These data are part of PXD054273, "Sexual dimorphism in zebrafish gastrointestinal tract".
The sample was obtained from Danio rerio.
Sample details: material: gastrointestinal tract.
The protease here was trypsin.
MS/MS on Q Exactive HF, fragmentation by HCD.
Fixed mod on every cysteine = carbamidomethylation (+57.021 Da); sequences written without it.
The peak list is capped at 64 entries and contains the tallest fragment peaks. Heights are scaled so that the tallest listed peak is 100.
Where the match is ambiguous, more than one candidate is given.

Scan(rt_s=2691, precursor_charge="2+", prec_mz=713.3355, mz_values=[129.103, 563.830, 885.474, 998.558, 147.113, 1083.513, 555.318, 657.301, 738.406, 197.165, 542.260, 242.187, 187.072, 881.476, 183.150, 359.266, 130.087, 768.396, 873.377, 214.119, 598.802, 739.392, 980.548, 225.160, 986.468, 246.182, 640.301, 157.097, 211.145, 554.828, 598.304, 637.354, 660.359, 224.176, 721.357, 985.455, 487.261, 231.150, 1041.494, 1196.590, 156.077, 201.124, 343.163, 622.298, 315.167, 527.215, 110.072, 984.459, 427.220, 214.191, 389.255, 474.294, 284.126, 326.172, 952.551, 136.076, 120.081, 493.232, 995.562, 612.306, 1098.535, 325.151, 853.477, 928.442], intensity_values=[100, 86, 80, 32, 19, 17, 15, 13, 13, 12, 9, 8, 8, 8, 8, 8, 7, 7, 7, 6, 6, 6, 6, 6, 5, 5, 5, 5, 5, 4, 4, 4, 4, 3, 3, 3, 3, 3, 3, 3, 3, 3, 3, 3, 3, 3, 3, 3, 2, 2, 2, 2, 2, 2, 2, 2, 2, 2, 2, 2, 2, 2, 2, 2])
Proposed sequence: GVGEPLSEPGEFAH
Match probability: 85%
Runners-up: n/a
PTMs: none
Formula: C63H92N16O22
Calculated mass: 1424.6572 Da
Precursor error: -0.5 ppm
Backbone bonds with an ion: 7 of 13
Neutral mass: 1424.656 Da
Order not shown by the fragments: G1-V2, S7-E8, P9-A13
Labelled peaks: 129.103 a2; 1083.513 y10; 657.301 y6; 542.260 y10++; 873.377 y8; 214.119 b3; 986.468 y9; 157.097 b2; 156.077 y1; 343.163 b4; 315.167 a4; 110.072 H immonium; 427.220 int EPLS; 284.126 int GEP; 120.081 F immonium; 325.151 b4-H2O